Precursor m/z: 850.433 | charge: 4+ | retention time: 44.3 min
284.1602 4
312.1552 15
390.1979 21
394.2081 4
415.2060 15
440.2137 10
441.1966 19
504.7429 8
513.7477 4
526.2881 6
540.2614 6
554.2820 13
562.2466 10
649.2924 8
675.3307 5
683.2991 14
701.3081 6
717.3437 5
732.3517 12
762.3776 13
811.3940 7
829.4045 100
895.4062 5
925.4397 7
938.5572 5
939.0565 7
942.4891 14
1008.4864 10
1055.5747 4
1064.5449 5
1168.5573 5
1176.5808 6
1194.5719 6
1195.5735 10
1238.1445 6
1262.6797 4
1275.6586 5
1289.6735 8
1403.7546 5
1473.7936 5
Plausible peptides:
* AHPDVELYTAAIDEKLNDKGYIIPGLGDAGDK (good, 90%)
Modified residues: none
Formula: C151H236N38O51
Calculated mass: 3397.7042 Da
Intensity explained: 76%
Protein match: Uracil phosphoribosyltransferase (upp, B6EJU2)
Protein positions: 172-203
Organism: Aliivibrio salmonicida
Residues the ladder does not order: A1-E6, I12-D18, G20-Y21, G27-D28, A29-K32
Peak identities: 312.1552 is int(PDV), 390.1979 is y4, 415.2060 is y9^2, 440.2137 is int(PGLGD), 441.1966 is int(PDVE), 504.7429 is b9-H2O^2, 513.7477 is b9^2, 540.2614 is b10-H2O^2, 554.2820 is int(PDVEL), 562.2466 is y6, 649.2924 is b6, 675.3307 is y7, 717.3437 is int(PDVELY), 732.3517 is y8, 762.3776 is b7, 811.3940 is y9-H2O, 829.4045 is y9, 925.4397 is b8, 942.4891 is y10, 1008.4864 is b9-H2O, 1055.5747 is y11, 1168.5573 is b11, 1275.6586 is y13, 1403.7546 is y14

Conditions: Species: Aliivibrio salmonicida LFI1238. Recorded for this sample: strain: LFI1238; medium: minimal medium with 1% beta-chitin as sole carbon source; time: mid-exponential phase. Enzyme used for proteolysis: trypsin. The measurements used Q Exactive as the mass spectrometer and HCD for fragmentation.